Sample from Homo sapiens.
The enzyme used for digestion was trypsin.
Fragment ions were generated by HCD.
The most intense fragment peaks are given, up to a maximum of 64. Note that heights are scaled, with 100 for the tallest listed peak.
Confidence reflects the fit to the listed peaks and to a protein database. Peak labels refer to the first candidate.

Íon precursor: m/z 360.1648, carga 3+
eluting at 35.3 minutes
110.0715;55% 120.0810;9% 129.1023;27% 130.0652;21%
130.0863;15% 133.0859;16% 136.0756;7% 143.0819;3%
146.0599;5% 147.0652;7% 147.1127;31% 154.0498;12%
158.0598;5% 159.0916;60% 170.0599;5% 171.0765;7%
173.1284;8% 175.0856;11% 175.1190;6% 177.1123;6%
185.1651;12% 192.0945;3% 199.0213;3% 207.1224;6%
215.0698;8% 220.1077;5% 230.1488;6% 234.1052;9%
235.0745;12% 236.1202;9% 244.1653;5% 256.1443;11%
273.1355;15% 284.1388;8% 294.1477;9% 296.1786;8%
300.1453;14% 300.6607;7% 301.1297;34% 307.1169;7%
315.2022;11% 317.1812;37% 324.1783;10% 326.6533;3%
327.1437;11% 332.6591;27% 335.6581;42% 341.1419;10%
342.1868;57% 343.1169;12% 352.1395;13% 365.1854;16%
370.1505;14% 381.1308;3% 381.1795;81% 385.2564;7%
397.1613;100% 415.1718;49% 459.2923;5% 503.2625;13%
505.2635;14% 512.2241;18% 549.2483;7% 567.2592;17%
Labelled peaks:
* 147.1127 = y1+ +K
* 294.1477 = y2+ +M[Oxidation]
* 381.1795 = y3+ +S
* 567.2592 = y4+ +W
* 332.6591 = y5++ +P
* 301.1297 = b2+ +HY
* 415.1718 = b3+ +N
* 512.2241 = b4+ +P
* 129.1023 = y1-H2O+
* 130.0863 = y1-NH3+
* 230.1488 = y2-CH4SO+
* 317.1812 = y3-CH4SO+
* 503.2625 = y4-CH4SO+
* 549.2483 = y4-H2O+
* 300.6607 = y5-CH4SO++
* 397.1613 = b3-H2O+
* 341.1419 = b5-NH3++
* 273.1355 = a2+
* 235.0745 = SM[Oxidation] internal
* 256.1443 = PW-CO internal
* 284.1388 = PW internal
* 110.0715 = Imm-H
* 136.0756 = Imm-Y
* 159.0916 = Imm-W
Top candidate: HYNPWSM[Oxidation]K (prob. 99%)
Modified residues: oxidation on M7
Bonds covered: 6 of 7
Taxon: Homo sapiens
Observed mass: 1077.473 Da
Order not fixed by the main ion series: H1-Y2